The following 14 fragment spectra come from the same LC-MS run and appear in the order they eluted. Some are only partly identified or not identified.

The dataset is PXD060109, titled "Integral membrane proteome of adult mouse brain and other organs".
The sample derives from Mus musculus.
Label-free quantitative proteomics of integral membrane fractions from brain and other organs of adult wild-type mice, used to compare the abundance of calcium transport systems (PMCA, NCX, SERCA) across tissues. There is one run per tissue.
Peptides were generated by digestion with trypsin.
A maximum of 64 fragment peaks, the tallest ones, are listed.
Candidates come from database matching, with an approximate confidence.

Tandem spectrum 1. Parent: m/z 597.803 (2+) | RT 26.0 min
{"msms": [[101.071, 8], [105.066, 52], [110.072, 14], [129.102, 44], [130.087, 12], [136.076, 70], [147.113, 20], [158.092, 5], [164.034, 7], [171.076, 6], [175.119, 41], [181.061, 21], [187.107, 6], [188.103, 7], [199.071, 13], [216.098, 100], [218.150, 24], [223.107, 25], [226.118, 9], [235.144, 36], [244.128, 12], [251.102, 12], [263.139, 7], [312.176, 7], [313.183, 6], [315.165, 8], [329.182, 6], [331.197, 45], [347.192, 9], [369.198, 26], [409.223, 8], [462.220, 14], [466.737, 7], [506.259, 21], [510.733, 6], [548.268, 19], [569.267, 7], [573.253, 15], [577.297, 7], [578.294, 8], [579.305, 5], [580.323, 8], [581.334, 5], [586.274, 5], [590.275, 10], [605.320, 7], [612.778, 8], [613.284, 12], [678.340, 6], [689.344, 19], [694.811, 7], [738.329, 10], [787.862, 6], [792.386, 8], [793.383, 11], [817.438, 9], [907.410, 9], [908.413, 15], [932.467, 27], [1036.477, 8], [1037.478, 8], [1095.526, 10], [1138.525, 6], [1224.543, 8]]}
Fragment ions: 147.11 [y1 +K] | 218.15 [y2 +A] | 347.19 [y3 +E] | 462.22 [y4 +N(+0.98)] | 590.28 [y5 +Q] | 689.34 [y6 +V] | 817.44 [y7 +K] | 409.22 [y7(2+)] | 932.47 [y8 +D] | 466.74 [y8(2+)] | 1095.53 [y9 +Y] | 548.27 [y9(2+)] | 263.14 [b2 +VY] | 506.26 [b4 +DK] | 129.10 [y1-H2O] | 130.09 [y1-NH3] | 329.18 [y3-H2O] | 573.25 [y5-NH3] | 235.14 [a2] | 101.07 [Q immonium] | 136.08 [Y immonium]
Proposed sequence: VYDKVQN(+0.98)EAK
Certainty: 99%
Organism: Mus musculus

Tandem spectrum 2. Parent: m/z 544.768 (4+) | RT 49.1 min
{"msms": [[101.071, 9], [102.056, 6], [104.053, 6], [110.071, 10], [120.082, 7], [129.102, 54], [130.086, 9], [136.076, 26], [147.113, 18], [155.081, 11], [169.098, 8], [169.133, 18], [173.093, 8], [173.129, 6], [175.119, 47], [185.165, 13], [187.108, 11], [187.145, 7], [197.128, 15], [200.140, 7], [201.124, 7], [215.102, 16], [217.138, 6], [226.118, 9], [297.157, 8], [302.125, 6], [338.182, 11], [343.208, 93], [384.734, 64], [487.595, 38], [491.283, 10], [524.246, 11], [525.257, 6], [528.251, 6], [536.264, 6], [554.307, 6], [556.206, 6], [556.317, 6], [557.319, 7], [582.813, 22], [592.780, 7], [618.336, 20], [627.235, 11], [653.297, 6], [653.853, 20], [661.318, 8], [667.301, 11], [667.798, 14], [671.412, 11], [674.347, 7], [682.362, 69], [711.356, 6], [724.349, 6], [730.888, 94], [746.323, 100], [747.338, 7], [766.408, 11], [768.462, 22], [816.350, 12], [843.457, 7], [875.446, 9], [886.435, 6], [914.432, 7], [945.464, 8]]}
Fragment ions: 175.12 [y1 +R] | 554.31 [y9(2+)] | 582.81 [y10(2+) +G] | 618.34 [y11(2+) +A] | 653.85 [y12(2+) +A] | 682.36 [y13(2+) +G] | 730.89 [y14(2+) +P] | 487.60 [y14(3+)] | 766.41 [y15(2+) +A] | 627.24 [b8-H2O] | 226.12 [int. APG] | 297.16 [int. AAPG] | 101.07 [Q immonium] | 102.06 [E immonium] | 110.07 [H immonium]
Proposed sequence: DGTGGDAAAPGAAGTQAELPHRR
Certainty: 90%
Organism: Mus musculus
Termini: one end was not made by the enzyme

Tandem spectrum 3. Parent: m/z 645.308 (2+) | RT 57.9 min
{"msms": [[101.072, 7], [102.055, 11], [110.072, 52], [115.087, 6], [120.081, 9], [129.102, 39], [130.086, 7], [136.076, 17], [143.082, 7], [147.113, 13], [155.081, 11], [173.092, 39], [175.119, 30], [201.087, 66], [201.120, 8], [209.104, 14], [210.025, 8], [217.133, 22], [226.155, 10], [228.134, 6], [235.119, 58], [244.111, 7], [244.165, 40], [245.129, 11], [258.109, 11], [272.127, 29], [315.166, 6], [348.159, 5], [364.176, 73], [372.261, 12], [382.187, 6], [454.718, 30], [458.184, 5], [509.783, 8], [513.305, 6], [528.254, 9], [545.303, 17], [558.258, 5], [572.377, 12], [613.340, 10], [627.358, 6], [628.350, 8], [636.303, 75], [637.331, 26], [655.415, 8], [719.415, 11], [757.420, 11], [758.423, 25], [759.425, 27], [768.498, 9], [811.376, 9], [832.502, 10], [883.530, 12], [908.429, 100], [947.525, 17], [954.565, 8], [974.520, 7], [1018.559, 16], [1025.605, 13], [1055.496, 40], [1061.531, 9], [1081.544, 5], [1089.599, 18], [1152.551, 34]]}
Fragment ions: 175.12 [y1 +R] | 637.33 [y5] | 811.38 [y6 +C(+71.04)] | 908.43 [y7 +P] | 454.72 [y7(2+)] | 1055.50 [y8 +F] | 528.25 [y8(2+)] | 1152.55 [y9 +P] | 235.12 [b2 +HP] | 382.19 [b3 +F] | 558.26 [b9(2+)] | 364.18 [b3-H2O] | 636.30 [precursor-H2O(2+)] | 217.13 [int. PF-CO] | 245.13 [int. PF] | 110.07 [H immonium] | 120.08 [F immonium] | 136.08 [Y immonium]
Proposed sequence: HPFPC(+71.04)PTTYR
Certainty: 90%
Organism: Mus musculus

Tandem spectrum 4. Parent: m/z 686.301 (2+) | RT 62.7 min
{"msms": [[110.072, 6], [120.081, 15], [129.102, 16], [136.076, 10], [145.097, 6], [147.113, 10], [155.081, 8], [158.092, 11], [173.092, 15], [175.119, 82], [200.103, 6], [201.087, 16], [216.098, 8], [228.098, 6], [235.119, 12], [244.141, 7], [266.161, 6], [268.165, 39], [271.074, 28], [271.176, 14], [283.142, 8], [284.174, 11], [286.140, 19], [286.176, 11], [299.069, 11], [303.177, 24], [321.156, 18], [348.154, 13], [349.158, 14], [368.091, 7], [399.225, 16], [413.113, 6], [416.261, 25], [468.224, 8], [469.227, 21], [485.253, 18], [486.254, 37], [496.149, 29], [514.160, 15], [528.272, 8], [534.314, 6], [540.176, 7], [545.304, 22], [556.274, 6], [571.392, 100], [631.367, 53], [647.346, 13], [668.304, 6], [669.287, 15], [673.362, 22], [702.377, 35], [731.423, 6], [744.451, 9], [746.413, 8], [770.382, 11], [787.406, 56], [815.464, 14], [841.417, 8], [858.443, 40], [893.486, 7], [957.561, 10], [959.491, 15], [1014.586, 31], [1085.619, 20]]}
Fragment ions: 175.12 [y1 +R] | 303.18 [y2 +Q] | 416.26 [y3 +L] | 545.30 [y4 +E] | 673.36 [y5 +Q] | 787.41 [y6 +N] | 858.44 [y7 +A] | 959.49 [y8 +T] | 299.07 [b2 +C(+47.98)F] | 413.11 [b3 +N] | 514.16 [b4 +T] | 158.09 [y1-NH3] | 770.38 [y6-NH3] | 841.42 [y7-NH3] | 496.15 [b4-H2O] | 271.07 [a2] | 120.08 [F immonium]
Proposed sequence: C(+47.98)FNTANQELQR
Certainty: 85%
Also possible: something unlisted (prob. 15%)
Organism: Mus musculus

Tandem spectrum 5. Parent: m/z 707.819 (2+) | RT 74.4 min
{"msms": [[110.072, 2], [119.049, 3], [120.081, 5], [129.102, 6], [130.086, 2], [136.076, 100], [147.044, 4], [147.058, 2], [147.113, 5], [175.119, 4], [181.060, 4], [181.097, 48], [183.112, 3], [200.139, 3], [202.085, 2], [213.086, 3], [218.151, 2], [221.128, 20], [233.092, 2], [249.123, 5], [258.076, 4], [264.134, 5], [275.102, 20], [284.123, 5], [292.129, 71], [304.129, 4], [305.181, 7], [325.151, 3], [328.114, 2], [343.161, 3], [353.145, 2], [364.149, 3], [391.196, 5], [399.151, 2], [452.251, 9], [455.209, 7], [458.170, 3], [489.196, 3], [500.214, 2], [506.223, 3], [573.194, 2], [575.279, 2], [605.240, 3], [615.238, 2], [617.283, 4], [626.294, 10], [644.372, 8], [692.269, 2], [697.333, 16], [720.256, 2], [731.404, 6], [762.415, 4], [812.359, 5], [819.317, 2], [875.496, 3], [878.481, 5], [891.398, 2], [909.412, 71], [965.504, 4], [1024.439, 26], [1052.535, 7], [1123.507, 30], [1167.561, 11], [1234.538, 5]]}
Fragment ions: 147.11 [y1 +K] | 218.15 [y2 +A] | 305.18 [y3 +S] | 452.25 [y4 +F] | 626.29 [y5 +C(+71.04)] | 697.33 [y6 +A] | 812.36 [y7 +D] | 909.41 [y8 +P] | 455.21 [y8(2+)] | 1024.44 [y9 +D] | 1123.51 [y10 +V] | 292.13 [b2 +YQ] | 391.20 [b3 +V] | 506.22 [b4 +D] | 129.10 [y1-H2O] | 130.09 [y1-NH3] | 200.14 [y2-H2O] | 891.40 [y8-H2O] | 1234.54 [y11-NH3] | 617.28 [y11-H2O(2+)] | 275.10 [b2-NH3] | 489.20 [b4-NH3] | 264.13 [a2] | 213.09 [int. DP] | 284.12 [int. PDA] | 328.11 [int. DPD] | 343.16 [int. QVD] | 399.15 [int. DPDA] | 458.17 [int. PDAC(+71.04)] | 605.24 [int. PDAC(+71.04)F] | 692.27 [int. PDAC(+71.04)FS] | 120.08 [F immonium] | 136.08 [Y immonium]
Proposed sequence: YQVDPDAC(+71.04)FSAK
Certainty: 75%
Also possible: something unlisted (prob. 25%)

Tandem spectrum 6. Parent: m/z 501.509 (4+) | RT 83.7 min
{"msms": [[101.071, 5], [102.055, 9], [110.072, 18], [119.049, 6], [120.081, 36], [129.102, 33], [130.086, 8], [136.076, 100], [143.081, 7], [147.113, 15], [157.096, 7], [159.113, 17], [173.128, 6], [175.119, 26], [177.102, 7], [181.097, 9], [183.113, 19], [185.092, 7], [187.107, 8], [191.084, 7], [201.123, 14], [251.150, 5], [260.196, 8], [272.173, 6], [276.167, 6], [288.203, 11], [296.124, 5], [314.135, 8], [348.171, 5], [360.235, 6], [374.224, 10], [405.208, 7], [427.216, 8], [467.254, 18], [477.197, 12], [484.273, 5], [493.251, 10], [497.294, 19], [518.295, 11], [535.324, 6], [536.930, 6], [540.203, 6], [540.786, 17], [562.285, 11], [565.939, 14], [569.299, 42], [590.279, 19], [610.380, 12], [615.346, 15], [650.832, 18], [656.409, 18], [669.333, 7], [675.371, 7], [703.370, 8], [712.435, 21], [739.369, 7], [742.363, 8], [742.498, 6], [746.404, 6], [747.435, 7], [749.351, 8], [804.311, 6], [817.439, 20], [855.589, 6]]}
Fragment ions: 175.12 [y1 +R] | 360.24 [y2 +K(+57.02)] | 497.29 [y3 +H] | 610.38 [y4 +I] | 747.44 [y5 +H] | 374.22 [y5(2+)] | 467.25 [y7(2+) +GE] | 540.79 [y8(2+) +F] | 569.30 [y9(2+) +G] | 650.83 [y10(2+) +Y] | 427.22 [b4] | 590.28 [b5 +Y] | 703.37 [b6 +I] | 562.29 [a5] | 675.37 [a6] | 157.10 [int. PS-CO] | 185.09 [int. PS] | 251.15 [int. HI] | 296.12 [int. PSE-H2O] | 314.14 [int. PSE] | 477.20 [int. PSEY] | 102.06 [E immonium] | 110.07 [H immonium] | 120.08 [F immonium] | 136.08 [Y immonium]
Proposed sequence: LPSEYIYGFGEHIHK(+57.02)R
Certainty: 70%
Also possible: something unlisted (prob. 30%)

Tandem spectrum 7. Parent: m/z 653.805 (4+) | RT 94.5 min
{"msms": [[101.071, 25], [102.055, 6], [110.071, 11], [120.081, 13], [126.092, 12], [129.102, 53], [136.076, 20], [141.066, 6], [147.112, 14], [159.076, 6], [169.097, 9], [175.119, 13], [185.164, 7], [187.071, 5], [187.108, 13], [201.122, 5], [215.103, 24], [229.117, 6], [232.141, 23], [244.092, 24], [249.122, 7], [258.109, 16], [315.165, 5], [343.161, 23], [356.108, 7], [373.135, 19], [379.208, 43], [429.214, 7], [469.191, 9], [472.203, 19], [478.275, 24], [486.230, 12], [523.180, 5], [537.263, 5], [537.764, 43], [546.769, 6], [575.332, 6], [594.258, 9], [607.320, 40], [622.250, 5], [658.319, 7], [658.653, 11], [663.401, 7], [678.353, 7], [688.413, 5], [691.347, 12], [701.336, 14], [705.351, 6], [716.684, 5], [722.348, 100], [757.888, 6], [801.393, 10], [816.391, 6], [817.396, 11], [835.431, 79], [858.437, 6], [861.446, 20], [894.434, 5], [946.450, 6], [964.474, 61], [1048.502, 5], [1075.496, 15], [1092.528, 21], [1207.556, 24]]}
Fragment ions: 147.11 [y1 +K] | 537.26 [y4 +ENF] | 701.34 [y12(2+)] | 757.89 [y13(2+) +L] | 801.39 [y14(2+) +S] | 187.07 [b2 +GE] | 315.17 [b3 +K] | 523.18 [b5 +C(+47.98)G] | 622.25 [b6 +V] | 129.10 [y1-H2O] | 705.35 [y6-NH3] | 159.08 [a2] | 102.06 [E immonium] | 110.07 [H immonium] | 120.08 [F immonium]
Proposed sequence: GEKC(+47.98)GVEM(+15.99)LSLHDAENIGKENFK
Certainty: 40%
Also possible: something unlisted (prob. 60%)

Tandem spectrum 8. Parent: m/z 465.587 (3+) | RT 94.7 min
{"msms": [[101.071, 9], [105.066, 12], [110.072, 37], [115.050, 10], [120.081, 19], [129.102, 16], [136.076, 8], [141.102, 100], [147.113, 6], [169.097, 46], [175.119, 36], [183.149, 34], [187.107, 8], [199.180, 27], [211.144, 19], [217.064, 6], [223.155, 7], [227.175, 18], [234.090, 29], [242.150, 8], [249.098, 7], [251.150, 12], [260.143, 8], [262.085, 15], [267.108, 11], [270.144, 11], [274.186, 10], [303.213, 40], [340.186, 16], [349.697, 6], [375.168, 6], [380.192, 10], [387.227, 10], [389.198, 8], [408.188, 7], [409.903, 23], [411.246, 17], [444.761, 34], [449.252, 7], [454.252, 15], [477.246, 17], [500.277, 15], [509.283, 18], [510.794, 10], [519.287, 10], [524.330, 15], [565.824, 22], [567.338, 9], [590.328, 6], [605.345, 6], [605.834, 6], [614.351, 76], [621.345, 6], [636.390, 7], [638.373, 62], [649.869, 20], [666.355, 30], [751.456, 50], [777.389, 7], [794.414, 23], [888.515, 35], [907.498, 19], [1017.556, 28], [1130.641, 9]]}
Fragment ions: 175.12 [y1 +R] | 303.21 [y2 +K] | 519.29 [y4 +TD] | 666.36 [y5 +F] | 794.41 [y6 +Q] | 907.50 [y7 +L] | 454.25 [y7(2+)] | 510.79 [y8(2+) +L] | 567.34 [y9(2+) +L] | 262.09 [b2 +SC(+71.04)] | 375.17 [b3 +L] | 777.39 [y6-NH3] | 389.20 [y6-NH3(2+)] | 234.09 [a2] | 101.07 [Q immonium] | 120.08 [F immonium]
Proposed sequence: SC(+71.04)LLLQFTDKR
Certainty: 75%
Also possible: something unlisted (prob. 25%)

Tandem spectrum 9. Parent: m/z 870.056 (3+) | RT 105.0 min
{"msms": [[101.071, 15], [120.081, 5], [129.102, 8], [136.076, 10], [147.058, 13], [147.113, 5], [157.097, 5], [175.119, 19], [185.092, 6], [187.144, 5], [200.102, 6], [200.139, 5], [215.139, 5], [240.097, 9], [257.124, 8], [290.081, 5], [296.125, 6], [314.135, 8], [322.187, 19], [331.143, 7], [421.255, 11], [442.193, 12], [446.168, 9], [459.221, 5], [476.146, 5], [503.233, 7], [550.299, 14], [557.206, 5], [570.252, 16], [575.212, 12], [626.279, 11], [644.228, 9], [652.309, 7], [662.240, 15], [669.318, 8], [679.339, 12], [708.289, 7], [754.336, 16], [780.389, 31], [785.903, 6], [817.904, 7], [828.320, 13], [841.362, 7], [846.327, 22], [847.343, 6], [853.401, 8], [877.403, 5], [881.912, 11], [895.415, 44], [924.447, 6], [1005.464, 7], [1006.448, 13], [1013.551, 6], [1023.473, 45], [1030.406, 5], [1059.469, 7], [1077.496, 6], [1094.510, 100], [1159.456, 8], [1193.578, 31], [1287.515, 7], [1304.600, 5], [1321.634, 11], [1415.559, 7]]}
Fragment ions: 175.12 [y1 +R] | 322.19 [y2 +F] | 421.26 [y3 +V] | 550.30 [y4 +E] | 679.34 [y5 +E] | 780.39 [y6 +T] | 895.42 [y7 +D] | 1023.47 [y8 +Q] | 1094.51 [y9 +A] | 1193.58 [y10 +V] | 1321.63 [y11 +Q] | 881.91 [y15(2+)] | 157.10 [b2 +VG] | 331.14 [b3 +C(+71.04)] | 446.17 [b4 +D] | 575.21 [b5 +E] | 662.24 [b6 +S] | 846.33 [b8 +PS] | 1030.41 [b10 +PS] | 1159.46 [b11 +E] | 1287.52 [b12 +Q] | 877.40 [y7-H2O] | 1005.46 [y8-H2O] | 1006.45 [y8-NH3] | 503.23 [y8-H2O(2+)] | 1304.60 [y11-NH3] | 557.21 [b5-H2O] | 644.23 [b6-H2O] | 828.32 [b8-H2O] | 129.10 [a2] | 185.09 [int. SP] | 200.10 [int. AQ] | 257.12 [int. QQ] | 290.08 [int. C(+71.04)D] | 296.13 [int. ESP-H2O] | 314.14 [int. ESP] | 442.19 [int. PSEQ] | 476.15 [int. GC(+71.04)DE] | 570.25 [int. PSEQQ] | 626.28 [int. PSPSEQ] | 669.32 [int. PSEQQV] | 101.07 [Q immonium] | 120.08 [F immonium]
Proposed sequence: VGC(+71.04)DESPSPSEQQVAQDTEEVFR
Certainty: 90%
Organism: Mus musculus

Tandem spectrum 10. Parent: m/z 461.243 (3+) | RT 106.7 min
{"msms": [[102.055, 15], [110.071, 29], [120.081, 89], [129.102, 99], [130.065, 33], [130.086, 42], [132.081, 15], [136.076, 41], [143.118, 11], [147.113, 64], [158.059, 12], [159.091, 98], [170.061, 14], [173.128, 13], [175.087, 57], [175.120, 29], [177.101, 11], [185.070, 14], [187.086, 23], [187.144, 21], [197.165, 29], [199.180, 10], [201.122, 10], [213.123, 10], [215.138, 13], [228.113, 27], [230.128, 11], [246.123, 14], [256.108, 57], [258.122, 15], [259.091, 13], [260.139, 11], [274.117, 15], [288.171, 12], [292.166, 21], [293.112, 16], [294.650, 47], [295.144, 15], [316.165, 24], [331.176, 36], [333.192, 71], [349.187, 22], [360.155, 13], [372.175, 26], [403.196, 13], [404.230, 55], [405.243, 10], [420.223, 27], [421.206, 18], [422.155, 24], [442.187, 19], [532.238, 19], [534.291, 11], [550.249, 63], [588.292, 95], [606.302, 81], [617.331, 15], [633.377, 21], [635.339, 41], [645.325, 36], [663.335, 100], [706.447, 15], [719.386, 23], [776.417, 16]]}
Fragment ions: 147.11 [y1 +K] | 333.19 [y2 +W] | 404.23 [y3 +A] | 606.30 [y4 +W(+15.99)] | 719.39 [y5 +L] | 292.17 [b2 +KY] | 421.21 [b3 +E] | 550.25 [b4 +E] | 663.34 [b5 +L] | 776.42 [b6 +L] | 129.10 [y1-H2O] | 130.09 [y1-NH3] | 316.17 [y2-NH3] | 588.29 [y4-H2O] | 295.14 [y4-NH3(2+)] | 403.20 [b3-H2O] | 532.24 [b4-H2O] | 645.33 [b5-H2O] | 635.34 [a5] | 230.13 [int. AW-CO] | 246.12 [int. W(+15.99)A-CO] | 258.12 [int. AW] | 259.09 [int. EE] | 274.12 [int. W(+15.99)A] | 293.11 [int. YE] | 372.18 [int. EEL] | 422.16 [int. YEE] | 102.06 [E immonium] | 136.08 [Y immonium] | 159.09 [W immonium]
Proposed sequence: KYEELLW(+15.99)AWK
Certainty: 65%
Also possible: KYEELLWAW(+15.99)K (prob. 5%); something unlisted (prob. 30%)

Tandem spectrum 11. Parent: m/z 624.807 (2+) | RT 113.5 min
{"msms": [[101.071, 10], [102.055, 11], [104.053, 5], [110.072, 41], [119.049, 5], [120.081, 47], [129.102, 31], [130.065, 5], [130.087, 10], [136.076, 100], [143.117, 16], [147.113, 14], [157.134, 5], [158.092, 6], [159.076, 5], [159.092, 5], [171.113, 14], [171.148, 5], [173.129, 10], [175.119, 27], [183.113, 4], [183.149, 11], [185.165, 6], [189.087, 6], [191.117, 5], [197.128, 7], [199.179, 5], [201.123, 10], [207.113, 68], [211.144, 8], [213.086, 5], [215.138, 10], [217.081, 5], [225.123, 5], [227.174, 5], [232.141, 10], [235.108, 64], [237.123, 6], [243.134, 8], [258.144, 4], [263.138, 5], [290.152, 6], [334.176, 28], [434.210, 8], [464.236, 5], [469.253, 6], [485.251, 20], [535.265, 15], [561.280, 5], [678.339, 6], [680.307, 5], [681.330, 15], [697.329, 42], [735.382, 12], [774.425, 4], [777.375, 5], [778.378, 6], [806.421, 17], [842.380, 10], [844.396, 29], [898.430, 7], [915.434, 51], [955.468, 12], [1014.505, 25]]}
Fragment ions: 175.12 [y1 +R] | 469.25 [y3 +FF] | 697.33 [y5 +P(+15.99)D] | 844.40 [y6 +F] | 915.43 [y7 +A] | 1014.51 [y8 +V] | 235.11 [b2 +AY] | 334.18 [b3 +V] | 158.09 [y1-NH3] | 680.31 [y5-NH3] | 207.11 [a2] | 143.12 [int. VA-CO] | 171.11 [int. VA] | 263.14 [int. YV] | 120.08 [F immonium] | 136.08 [Y immonium]
Proposed sequence: AYVAFP(+15.99)DFFR
Certainty: 60%
Also possible: something unlisted (prob. 40%)

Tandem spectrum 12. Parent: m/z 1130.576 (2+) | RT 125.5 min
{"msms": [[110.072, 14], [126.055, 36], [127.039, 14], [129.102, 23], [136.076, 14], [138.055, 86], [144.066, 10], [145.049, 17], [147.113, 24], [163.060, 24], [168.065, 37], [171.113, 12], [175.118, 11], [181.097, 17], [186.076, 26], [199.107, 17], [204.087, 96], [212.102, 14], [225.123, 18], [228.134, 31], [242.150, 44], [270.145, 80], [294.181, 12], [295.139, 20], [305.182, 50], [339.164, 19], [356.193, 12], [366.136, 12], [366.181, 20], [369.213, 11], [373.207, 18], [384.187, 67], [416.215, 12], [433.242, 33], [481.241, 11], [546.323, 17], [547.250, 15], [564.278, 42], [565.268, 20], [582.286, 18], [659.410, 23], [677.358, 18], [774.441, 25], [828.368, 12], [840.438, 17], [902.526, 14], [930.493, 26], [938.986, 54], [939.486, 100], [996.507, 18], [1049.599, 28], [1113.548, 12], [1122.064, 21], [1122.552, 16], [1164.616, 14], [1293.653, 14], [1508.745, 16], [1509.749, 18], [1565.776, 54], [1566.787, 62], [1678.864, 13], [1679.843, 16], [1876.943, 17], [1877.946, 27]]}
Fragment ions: 147.11 [y1 +K] | 305.18 [y3 +SA] | 433.24 [y4 +Q] | 546.32 [y5 +L] | 659.41 [y6 +L] | 774.44 [y7 +D] | 902.53 [y8 +K] | 1049.60 [y9 +F] | 1164.62 [y10 +D] | 1293.65 [y11 +E] | 1508.75 [y13 +SQ] | 1565.78 [y14 +G] | 1678.86 [y15 +L] | 1876.94 [y17 +PT] | 938.99 [y17(2+)] | 270.15 [b2 +(+27.99)-QI] | 384.19 [b3 +N] | 481.24 [b4 +P] | 582.29 [b5 +T] | 129.10 [y1-H2O] | 416.22 [y4-NH3] | 366.18 [b3-H2O] | 564.28 [b5-H2O] | 565.27 [b5-NH3] | 677.36 [b6-H2O] | 242.15 [a2] | 356.19 [a3] | 1122.06 [precursor-NH3(2+)] | 171.11 [int. LG] | 181.10 [int. PT-H2O] | 199.11 [int. PT] | 212.10 [int. NP] | 228.13 [int. IN] | 369.21 [int. PTLG] | 939.49 [y17(2+) iso1] | 1509.75 [y13 iso1] | 1566.79 [y14 iso1] | 1877.95 [y17 iso1]
Proposed sequence: (+27.99)-QINPTLGSQEDFKDLLQSAK
Certainty: 85%
Also possible: something unlisted (prob. 15%)
Organism: Mus musculus

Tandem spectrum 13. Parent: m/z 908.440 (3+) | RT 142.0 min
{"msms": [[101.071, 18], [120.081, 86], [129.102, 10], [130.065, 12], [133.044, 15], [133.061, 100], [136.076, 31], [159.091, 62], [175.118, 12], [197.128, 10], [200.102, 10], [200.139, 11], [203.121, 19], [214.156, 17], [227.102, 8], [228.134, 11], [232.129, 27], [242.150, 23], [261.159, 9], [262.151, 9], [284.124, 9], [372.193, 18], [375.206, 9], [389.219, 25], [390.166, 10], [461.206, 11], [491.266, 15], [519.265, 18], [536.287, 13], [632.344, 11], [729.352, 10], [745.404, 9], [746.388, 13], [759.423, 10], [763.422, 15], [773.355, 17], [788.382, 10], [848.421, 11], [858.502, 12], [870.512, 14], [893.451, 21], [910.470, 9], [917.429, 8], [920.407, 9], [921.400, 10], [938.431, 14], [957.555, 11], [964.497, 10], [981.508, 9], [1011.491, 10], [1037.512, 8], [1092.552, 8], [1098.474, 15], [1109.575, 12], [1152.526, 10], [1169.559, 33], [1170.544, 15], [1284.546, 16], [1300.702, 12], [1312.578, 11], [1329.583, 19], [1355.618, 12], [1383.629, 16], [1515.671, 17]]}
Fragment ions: 133.06 [y1 +N] | 232.13 [y2 +V] | 848.42 [y7] | 1011.49 [y8 +Y] | 1169.56 [y10 +GT] | 1329.58 [y11 +C(+57.02)] | 1515.67 [y12 +W] | 242.15 [b2 +QL] | 389.22 [b3 +F] | 536.29 [b4 +F] | 763.42 [b6 +LN] | 1109.58 [b9 +FAQ] | 1152.53 [y10-NH3] | 372.19 [b3-NH3] | 519.27 [b4-NH3] | 632.34 [b5-NH3] | 745.40 [b6-H2O] | 746.39 [b6-NH3] | 893.45 [b7-NH3] | 964.50 [b8-NH3] | 1092.55 [b9-NH3] | 101.07 [a1] | 214.16 [a2] | 200.10 [int. AQ] | 200.14 [int. LN-CO] | 227.10 [int. PE] | 228.13 [int. LN] | 261.16 [int. LF] | 375.21 [int. FLN] | 390.17 [int. PEY] | 461.21 [int. PEYA] | 120.08 [F immonium] | 133.04 [C(cam) immonium] | 136.08 [Y immonium] | 159.09 [W immonium]
Proposed sequence: QLFFLNFAQVWC(+57.02)GTYRPEYAVN
Certainty: 99%
Organism: Mus musculus
Termini: one end was not made by the enzyme

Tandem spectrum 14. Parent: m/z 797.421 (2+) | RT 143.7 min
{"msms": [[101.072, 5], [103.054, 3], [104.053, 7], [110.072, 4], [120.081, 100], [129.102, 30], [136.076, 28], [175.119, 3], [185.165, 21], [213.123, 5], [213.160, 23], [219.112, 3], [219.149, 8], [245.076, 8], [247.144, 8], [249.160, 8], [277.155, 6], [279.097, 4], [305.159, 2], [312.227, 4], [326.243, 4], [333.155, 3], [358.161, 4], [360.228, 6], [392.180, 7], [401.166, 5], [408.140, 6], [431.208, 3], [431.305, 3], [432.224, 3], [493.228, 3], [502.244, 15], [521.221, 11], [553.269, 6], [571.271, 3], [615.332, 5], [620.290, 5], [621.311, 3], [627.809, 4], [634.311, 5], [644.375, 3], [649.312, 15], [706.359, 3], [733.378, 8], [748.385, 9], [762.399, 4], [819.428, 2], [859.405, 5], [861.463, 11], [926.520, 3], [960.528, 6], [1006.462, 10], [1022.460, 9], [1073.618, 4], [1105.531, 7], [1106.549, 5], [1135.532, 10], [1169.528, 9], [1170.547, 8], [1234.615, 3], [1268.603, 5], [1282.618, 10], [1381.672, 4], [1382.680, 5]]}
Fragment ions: no assignments
Proposed sequence: not identified